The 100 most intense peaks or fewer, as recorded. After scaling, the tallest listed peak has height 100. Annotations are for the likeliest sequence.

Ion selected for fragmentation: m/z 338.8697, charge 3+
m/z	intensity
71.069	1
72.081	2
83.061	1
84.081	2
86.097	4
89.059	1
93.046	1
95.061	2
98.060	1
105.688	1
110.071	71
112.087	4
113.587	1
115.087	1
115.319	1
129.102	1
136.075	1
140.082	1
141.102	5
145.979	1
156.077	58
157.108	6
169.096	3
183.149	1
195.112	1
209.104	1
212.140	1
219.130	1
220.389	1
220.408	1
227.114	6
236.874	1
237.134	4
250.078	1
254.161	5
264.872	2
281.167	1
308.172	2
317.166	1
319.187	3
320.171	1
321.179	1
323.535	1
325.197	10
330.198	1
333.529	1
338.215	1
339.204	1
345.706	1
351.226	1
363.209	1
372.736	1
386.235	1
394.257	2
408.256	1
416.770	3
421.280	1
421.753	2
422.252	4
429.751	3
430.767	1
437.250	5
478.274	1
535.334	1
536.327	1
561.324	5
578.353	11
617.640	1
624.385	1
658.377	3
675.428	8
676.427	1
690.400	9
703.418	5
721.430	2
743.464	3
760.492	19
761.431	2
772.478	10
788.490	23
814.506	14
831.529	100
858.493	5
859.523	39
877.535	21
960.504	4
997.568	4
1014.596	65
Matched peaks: 86.10 L/I immonium, 110.07 H immonium, 112.09 R-NH3 immonium, 141.10 PA-CO internal, 156.08 y1, 169.10 PA internal, 209.10 y2-H2O, 219.13 y4++, 227.11 y2, 237.13 b2-NH3, 254.16 b2, 281.17 b5-NH3++, 308.17 b3-NH3, 325.20 b3, 345.71 y6++, 386.24 b7-NH3++, 394.26 a4, 421.75 b8-NH3++, 422.25 b4, 429.75 y8++, 437.25 y4, 535.33 PRPLA internal, 561.32 b5-NH3, 578.35 b5, 658.38 b6-NH3, 690.40 y6, 760.49 a7, 788.49 b7, 831.53 a8, 858.49 y8, 859.52 b8, 1014.60 prec
Putative IDs:
1. RPAPRPLAH | 99%
PTMs: none
Share of listed intensity explained: 79%
Bonds covered: 7 of 8
Protein's organism: Homo sapiens
Neutral mass: 1013.587 Da
Residues whose order the peaks leave open: P6-L7

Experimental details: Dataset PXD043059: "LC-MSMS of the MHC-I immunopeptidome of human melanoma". Sample origin: Homo sapiens. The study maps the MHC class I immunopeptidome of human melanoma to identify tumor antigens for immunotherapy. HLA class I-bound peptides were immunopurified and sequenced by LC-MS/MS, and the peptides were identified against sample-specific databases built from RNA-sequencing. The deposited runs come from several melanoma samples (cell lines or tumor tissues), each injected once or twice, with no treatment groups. Sample conditions: extract: MHC class I immunoprecipitated peptides. Digestion: none; peptides measured without protease treatment. Which instrument? orbitrap.